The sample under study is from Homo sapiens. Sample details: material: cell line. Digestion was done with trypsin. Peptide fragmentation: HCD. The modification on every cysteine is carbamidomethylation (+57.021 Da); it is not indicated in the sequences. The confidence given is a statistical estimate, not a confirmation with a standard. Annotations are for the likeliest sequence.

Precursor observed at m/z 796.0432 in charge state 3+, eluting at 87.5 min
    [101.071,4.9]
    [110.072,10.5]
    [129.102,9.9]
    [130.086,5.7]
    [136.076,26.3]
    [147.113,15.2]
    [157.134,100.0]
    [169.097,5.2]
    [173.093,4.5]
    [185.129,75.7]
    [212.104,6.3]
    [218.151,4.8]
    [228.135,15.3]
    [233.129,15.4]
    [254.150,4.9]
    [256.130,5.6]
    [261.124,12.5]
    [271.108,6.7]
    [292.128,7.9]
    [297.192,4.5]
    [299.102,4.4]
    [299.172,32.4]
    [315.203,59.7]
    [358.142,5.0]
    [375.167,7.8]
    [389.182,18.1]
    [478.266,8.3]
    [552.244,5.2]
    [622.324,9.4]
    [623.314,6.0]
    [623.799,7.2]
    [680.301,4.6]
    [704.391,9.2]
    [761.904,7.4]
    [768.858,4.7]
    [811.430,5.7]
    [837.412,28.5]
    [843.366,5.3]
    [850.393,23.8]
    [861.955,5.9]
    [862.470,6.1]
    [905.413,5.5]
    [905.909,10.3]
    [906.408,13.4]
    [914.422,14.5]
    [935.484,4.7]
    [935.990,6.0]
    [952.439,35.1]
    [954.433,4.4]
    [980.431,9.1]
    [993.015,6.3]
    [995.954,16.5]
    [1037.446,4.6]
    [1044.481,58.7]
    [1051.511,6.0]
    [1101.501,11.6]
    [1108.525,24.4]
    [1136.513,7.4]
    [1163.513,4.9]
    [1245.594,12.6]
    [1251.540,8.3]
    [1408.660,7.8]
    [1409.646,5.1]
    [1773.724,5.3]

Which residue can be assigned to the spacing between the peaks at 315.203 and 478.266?
The spacing comes out at 163.063. That corresponds to tyrosine (Y), residue mass 163.063.

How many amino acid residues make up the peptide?
The peptide has 22 residues.

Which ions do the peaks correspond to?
[(101.071, "Imm-Q"), (110.072, "Imm-H"), (129.102, "y1-H2O+"), (130.086, "y1-NH3+"), (136.076, "Imm-Y"), (147.113, "y1+"), (157.134, "a2+"), (169.097, "internal PA"), (185.129, "b2+"), (212.104, "internal NP"), (218.151, "y2+"), (228.135, "internal LN"), (233.129, "internal PY-CO"), (261.124, "internal PY"), (292.128, "internal YQ"), (297.192, "y3-H2O+"), (299.172, "b3+"), (315.203, "y3+"), (375.167, "internal NPY"), (389.182, "internal PYQ"), (478.266, "y4+"), (552.244, "internal PYQY"), (622.324, "y6+"), (680.301, "internal PYQYQ"), (768.858, "y15++"), (837.412, "y9+"), (843.366, "internal PYQYQY"), (905.413, "y17-H2O++"), (905.909, "y17-NH3++"), (906.408, "y17-NH3++ isotope"), (914.422, "y17++"), (952.439, "y10+"), (995.954, "y18++"), (1044.481, "y19++"), (1051.511, "y11+"), (1101.501, "y20++"), (1108.525, "y12+"), (1245.594, "y13+"), (1408.660, "y14+")]

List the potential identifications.
ALNPYQYQYHGVN[Deamidated]GSAGSYPAK
Probability correct: 0.99

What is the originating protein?
Homeobox protein DLX-5 (DLX5, P56178), residues 69 to 90.

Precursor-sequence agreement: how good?
Theoretical m/z 796.0415; mass error +2.2 ppm.

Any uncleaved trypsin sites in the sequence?
No site was missed.